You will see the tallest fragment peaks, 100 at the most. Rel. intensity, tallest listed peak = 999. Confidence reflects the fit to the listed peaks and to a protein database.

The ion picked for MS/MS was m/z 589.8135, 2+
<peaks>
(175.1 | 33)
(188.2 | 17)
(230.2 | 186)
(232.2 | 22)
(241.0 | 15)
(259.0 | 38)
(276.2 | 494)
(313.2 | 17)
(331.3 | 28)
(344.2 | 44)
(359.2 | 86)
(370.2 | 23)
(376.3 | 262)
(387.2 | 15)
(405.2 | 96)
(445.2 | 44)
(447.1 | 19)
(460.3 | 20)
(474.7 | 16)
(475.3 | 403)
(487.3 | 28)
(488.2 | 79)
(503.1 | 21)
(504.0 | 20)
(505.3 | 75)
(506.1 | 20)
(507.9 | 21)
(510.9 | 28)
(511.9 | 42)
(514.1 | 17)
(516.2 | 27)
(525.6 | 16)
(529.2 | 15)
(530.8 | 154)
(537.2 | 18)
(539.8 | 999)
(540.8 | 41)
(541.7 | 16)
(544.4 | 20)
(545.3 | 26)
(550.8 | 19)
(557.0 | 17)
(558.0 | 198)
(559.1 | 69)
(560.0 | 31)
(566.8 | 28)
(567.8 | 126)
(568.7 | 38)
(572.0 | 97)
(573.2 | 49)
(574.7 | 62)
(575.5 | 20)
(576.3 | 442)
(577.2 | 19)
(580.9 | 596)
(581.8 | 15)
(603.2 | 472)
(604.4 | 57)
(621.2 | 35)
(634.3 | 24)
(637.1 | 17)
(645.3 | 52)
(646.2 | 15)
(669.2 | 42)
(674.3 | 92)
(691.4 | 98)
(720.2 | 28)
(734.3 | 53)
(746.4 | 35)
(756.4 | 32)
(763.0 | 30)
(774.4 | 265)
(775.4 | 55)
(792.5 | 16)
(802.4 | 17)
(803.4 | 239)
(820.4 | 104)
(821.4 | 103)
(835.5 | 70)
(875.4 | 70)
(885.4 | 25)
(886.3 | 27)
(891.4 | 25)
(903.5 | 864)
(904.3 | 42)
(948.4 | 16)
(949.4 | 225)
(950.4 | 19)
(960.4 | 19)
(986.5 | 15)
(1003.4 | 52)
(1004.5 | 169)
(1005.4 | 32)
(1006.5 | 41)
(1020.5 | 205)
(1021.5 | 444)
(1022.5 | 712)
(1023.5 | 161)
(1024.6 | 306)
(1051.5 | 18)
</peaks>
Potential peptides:
#1 [TMT6plex]-NTLSEETR | 99%
Calculated monoisotopic mass: 1177.6142 Da
Error: -1.5 ppm
Cleavages seen: 7 of 7
Protein: Golgin B1 (Golgb1, G3V6A8)
Residues: 1727-1734
Taxon: Rattus norvegicus
Observed mass: 1177.612 Da
Order taken from the database: none
Peak identities: 175.1 y1, 276.2 y2, 344.2 b1, 405.2 y3, 445.2 b2, 516.2 y4-H2O, 580.9 precursor-H2O²⁺, 621.2 y5, 645.3 b4, 646.2 b4 iso1, 734.3 y6, 746.4 a5, 756.4 b5-H2O, 774.4 b5, 775.4 b5 iso1, 835.5 y7, 875.4 a6, 885.4 b6-H2O, 886.3 b6-NH3, 903.5 b6, 904.3 b6 iso1, 1004.5 b7, 1005.4 b7 iso1

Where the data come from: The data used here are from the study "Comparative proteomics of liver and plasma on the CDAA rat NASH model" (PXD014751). The biological source of the sample is Rattus norvegicus. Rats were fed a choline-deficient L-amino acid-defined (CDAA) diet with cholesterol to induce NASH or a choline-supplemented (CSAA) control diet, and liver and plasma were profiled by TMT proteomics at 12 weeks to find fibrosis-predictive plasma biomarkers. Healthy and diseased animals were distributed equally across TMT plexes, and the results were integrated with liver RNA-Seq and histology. The sample: strain: Han Wistar (RjHan:WI); time: 12 weeks on diet; diet: CDAA and CSAA animals mixed in one TMT plex. Proteolysis: trypsin. Spectra were recorded on Orbitrap Fusion Lumos using CID fragmentation. Fragments were measured at unit resolution, so match them within 0.5 m/z.